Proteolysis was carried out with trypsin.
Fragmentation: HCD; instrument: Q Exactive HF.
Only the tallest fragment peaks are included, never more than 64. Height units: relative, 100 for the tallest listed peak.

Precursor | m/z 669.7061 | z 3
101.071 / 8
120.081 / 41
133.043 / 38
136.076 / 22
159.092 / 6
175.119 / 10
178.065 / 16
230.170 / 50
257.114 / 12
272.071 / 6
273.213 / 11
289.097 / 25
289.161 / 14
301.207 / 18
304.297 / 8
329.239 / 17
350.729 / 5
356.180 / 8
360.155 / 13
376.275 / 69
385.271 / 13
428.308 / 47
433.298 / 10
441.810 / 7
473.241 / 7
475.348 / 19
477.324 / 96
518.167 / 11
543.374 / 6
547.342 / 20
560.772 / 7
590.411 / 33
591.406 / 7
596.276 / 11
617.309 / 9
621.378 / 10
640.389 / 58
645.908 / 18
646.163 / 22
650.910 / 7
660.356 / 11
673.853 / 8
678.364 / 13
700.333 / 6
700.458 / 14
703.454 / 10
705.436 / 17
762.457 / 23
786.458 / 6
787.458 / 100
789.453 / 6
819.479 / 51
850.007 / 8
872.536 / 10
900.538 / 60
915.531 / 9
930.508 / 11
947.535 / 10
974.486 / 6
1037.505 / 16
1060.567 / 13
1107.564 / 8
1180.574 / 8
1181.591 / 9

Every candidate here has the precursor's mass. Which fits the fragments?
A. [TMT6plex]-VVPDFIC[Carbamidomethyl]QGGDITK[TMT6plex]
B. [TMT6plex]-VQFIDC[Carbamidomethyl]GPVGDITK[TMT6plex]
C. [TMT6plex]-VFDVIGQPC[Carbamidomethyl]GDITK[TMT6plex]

A

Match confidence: confident, 99%
Assigned peaks:
ion	m/z
b5	787.46
y2	477.32
y1	376.28
b6	900.54
b4	640.39
y6	819.48
tag ion	230.17
b2	428.31
Imm-F	120.08
Imm-C(cam)	133.04
y3	590.41
internal-C[Carbamidomethyl]Q	289.10
y5	762.46
b1	329.24
y4	705.44
b7	1060.57
internal-PDF	360.16
y7-NH3	930.51
y7	947.54
y8	1107.56
Imm-Q	101.07
internal-PDFI	473.24